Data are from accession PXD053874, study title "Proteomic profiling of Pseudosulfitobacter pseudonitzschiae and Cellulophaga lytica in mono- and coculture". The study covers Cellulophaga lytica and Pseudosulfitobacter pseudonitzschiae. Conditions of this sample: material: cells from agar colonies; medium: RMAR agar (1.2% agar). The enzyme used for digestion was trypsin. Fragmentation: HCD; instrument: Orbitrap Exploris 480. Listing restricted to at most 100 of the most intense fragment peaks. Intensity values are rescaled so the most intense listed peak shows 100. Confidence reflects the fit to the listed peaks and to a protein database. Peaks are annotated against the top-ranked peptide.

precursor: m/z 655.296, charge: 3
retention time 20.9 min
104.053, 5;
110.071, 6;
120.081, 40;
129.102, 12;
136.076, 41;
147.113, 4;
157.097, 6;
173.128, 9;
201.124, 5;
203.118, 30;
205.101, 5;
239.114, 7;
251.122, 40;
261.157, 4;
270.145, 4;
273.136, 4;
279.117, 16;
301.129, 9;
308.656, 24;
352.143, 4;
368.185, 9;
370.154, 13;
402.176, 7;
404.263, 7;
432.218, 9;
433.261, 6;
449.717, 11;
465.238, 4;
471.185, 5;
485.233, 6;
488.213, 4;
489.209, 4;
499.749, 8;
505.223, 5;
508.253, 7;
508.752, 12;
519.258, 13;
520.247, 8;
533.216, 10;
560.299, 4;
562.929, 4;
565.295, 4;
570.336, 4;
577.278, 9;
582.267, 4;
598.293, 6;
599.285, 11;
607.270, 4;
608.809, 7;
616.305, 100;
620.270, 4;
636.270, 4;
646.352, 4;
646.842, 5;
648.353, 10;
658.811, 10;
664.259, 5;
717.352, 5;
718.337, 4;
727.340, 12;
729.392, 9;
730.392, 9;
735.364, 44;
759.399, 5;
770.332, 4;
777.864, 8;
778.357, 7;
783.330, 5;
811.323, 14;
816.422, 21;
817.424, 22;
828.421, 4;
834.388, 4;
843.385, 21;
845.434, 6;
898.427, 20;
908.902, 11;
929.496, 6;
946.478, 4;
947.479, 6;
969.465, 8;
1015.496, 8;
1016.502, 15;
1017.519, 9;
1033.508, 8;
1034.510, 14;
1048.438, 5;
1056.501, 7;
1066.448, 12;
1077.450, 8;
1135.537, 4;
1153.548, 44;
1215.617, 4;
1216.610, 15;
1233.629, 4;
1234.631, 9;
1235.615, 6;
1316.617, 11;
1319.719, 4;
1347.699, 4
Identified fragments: 147.113 y1 +K | 404.263 y3 +RT | 735.364 y6 +SED | 368.185 y6^2 | 898.427 y7 +Y | 449.717 y7^2 | 969.465 y8 +A | 485.233 y8^2 | 1056.501 y9 +S | 1153.548 y10 +P | 577.278 y10^2 | 1316.617 y11 +Y | 658.811 y11^2 | 727.340 y12^2 +H | 777.864 y13^2 +T | 843.385 y14^2 +M | 908.902 y15^2 +M | 279.117 b2 +FM | 811.323 b6 | 1066.448 b9 +PSA | 129.102 y1-18 | 717.352 y6-18 | 718.337 y6-17 | 1135.537 y10-18 | 489.209 b8-18^2 | 1048.438 b9-18 | 251.122 a2 | 783.330 a6 | 239.114 int TH | 273.136 int HY-28 | 301.129 int HY | 352.143 int MTH-18 | 370.154 int MTH | 402.176 int THY | 488.213 int SEDR | 533.216 int MTHY | 104.053 immonium M | 110.071 immonium H | 120.081 immonium F | 136.076 immonium Y
Proposed peptide: FMMTHYPSAYSEDRTK 99%
Modifications: none
Elemental formula: C86H126N22O27S2
Calculated monoisotopic mass: 1962.8604 Da
Backbone bonds with an ion: 12 of 15
Protein match: Aminopeptidase N (Celly_0857, F0RD02)
Position in protein: 365-380
Organism: Cellulophaga lytica
Observed mass: 1962.866 Da